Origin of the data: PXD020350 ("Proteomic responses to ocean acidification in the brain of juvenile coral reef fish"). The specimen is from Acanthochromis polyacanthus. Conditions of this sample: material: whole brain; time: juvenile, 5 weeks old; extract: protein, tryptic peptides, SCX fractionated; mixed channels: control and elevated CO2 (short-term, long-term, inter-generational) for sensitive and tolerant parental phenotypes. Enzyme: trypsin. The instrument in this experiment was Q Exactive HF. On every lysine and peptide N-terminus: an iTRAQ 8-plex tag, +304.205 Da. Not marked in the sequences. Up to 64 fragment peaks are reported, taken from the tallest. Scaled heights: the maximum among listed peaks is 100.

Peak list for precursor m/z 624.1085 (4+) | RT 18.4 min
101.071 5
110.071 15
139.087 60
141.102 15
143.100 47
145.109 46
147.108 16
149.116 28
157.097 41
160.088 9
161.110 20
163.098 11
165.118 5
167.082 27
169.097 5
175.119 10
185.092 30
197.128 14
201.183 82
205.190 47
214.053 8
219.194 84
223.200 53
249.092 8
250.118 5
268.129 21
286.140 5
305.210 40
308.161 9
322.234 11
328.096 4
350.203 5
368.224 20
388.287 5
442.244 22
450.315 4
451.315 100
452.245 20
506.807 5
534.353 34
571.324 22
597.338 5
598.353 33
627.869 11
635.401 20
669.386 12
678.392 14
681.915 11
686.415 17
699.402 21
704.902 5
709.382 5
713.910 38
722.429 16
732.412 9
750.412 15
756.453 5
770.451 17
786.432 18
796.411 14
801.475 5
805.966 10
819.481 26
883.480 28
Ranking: {"M[Oxidation]QKEITALAPSTM[Oxidation]K": "secure"}
Mods: oxidation on M1 and oxidation on M13 | Chemical formula: C87[13C]21H189N26[15N]3O32S2 | Precursor mass error: -2.5 ppm | Bonds covered: 12 of 13 | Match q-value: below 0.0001 | Order taken from the database: Q2-K3
What each peak is: 451.315: y1 | 598.353: y2 | 699.402: y3 | 350.203: y3^2+ | 786.432: y4 | 883.480: y5 | 442.244: y5^2+ | 452.245: b1 | 506.807: b3^2+ | 571.324: b4^2+ | 627.869: b5^2+ | 678.392: b6^2+ | 713.910: b7^2+ | 770.451: b8^2+ | 805.966: b9^2+ | 534.353: y2-64 | 635.401: y3-64 | 722.429: y4-64 | 819.481: y5-64 | 732.412: y11-18^2+ | 669.386: b6-18^2+ | 704.902: b7-18^2+ | 268.129: int. PST-18 | 286.140: int. PST | 101.071: Imm-Q | 305.210: whole tag